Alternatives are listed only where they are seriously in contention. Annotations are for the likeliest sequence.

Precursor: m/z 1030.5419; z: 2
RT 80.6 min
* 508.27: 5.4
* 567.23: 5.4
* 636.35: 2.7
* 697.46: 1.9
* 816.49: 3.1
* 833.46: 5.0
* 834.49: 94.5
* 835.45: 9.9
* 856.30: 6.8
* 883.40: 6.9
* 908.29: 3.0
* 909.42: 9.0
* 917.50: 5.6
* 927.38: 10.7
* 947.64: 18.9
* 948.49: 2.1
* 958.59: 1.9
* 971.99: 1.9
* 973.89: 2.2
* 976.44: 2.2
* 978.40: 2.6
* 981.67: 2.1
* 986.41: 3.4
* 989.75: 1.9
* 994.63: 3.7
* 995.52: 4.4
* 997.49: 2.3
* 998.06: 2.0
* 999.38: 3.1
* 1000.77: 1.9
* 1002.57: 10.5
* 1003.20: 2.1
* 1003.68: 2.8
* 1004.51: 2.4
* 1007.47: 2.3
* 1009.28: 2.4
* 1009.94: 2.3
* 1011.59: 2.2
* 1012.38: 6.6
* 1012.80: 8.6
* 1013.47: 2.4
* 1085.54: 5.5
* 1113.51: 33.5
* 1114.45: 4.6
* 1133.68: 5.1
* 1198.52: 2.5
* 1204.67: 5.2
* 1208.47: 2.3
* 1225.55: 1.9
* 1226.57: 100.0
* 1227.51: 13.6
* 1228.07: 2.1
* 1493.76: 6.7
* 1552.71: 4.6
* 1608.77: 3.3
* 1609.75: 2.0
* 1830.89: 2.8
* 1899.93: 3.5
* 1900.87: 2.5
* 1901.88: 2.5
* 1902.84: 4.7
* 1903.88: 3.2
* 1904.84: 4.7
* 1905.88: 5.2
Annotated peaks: 508.27 is y2 +GK[TMTpro], 636.35 is y3 +Q, 834.49 is y5 +PT, 947.64 is y6 +I, 1133.68 is y7 +W, 1204.67 is y8 +A, 1493.76 is y10 +C[Carbamidomethyl]E, 1608.77 is y11 +D, 856.30 is b4, 927.38 is b5 +A, 1113.51 is b6 +W, 1226.57 is b7 +I, 1552.71 is b10 +PTQ, 1609.75 is b11 +G, 816.49 is y5-H2O, 909.42 is b5-H2O, 1208.47 is b7-H2O, 1085.54 is a6, 1198.52 is a7, 835.45 is y5+i, 948.49 is y6+i, 1114.45 is b6+i, 1227.51 is b7+i
Match: [TMTpro]-FDC[Carbamidomethyl]EAWIPTQGK[TMTpro] [near certain]
Mods: a TMTpro tag on the N-terminus, carbamidomethylation on C3 and a TMTpro tag on K12 | Chemical formula: C81[13C]14H144N18[15N]4O26S | Precursor mass error: -0.1 ppm | Backbone bonds with an ion: 9 of 11 | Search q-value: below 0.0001 | Protein match: Serine--tRNA ligase (serS, A0A291QC04) | Neutral mass: 2059.069 Da | Residues whose order the peaks leave open: C3-E4, P8-T9

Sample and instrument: Organism of origin: Streptomyces formicae. Conditions of this sample: material: whole-cell biomass; medium: SFM agar; time: 5 days growth. Proteins were cut into peptides with trypsin. Instrument and fragmentation method: Orbitrap Eclipse, CID. Low-resolution MS/MS; allow 0.5 m/z on fragment masses.